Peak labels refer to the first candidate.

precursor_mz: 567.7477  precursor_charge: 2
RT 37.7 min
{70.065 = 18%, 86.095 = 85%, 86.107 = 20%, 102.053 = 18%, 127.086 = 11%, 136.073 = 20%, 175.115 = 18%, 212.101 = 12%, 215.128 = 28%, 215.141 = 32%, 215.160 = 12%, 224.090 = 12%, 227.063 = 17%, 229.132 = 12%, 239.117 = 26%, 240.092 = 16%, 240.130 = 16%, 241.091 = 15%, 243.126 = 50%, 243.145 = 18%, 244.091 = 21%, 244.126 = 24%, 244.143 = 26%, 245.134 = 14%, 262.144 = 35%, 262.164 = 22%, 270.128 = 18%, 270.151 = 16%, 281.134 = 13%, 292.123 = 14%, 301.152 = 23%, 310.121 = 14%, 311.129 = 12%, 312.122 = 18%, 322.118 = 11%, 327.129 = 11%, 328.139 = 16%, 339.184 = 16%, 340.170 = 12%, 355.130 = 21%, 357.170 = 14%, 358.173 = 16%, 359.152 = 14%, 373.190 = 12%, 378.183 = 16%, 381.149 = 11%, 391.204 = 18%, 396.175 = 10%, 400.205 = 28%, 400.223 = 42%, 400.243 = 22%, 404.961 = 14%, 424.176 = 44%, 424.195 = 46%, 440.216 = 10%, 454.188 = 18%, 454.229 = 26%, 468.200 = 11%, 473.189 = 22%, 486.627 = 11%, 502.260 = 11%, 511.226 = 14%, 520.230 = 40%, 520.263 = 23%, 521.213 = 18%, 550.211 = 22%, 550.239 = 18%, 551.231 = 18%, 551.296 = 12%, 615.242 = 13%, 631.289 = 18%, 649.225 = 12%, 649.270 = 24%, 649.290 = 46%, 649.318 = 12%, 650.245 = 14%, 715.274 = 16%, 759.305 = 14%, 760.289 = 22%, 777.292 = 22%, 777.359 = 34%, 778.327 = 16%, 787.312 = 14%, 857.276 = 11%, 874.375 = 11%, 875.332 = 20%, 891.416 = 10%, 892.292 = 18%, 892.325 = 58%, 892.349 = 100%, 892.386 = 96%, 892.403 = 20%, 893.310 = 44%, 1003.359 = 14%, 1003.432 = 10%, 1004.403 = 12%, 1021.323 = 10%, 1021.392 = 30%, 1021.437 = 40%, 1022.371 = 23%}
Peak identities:
- 175.12: y(1)
- 262.14: y(2)
- 391.20: y(3)
- 520.23: y(4)
- 649.27: y(5)
- 777.36: y(6)
- 892.35: y(7)
- 1021.39: y(8)
- 511.23: y(8)^2+
- 243.13: b(2)
- 358.17: b(3)
- 615.24: b(5)
- 244.14: y(2)-H2O
- 245.13: y(2)-NH3
- 373.19: y(3)-H2O
- 631.29: y(5)-H2O
- 759.31: y(6)-H2O
- 760.29: y(6)-NH3
- 874.38: y(7)-H2O
- 875.33: y(7)-NH3
- 1003.43: y(8)-H2O
- 1004.40: y(8)-NH3
- 468.20: b(4)-H2O
- 215.14: a(2)
- 86.10: imm L/I
- 102.05: imm E
Leading candidate: LEDQEEESR
P(correct): 99%
Lower-ranked matches: none found
Calculated mass: 1133.4837 Da | Mass error: -2.5 ppm | Intensity explained: 32% | Cleavages seen: 8 of 8 | Protein match: Exonuclease SbcC (Lreu_1196, A5VKS9) | Position in protein: 219-227 | Protein's organism: Limosilactobacillus reuteri | Measured neutral mass: 1133.481 Da | Order taken from the database: none

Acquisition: Sample conditions: organism: Lactobacillus reuteri; strain: ATCC 23272; material: cell pellet; time: 60 h growth; medium: MRS broth, anaerobic. The protein sample was treated with trypsin for digestion. MS used: TripleTOF 5600.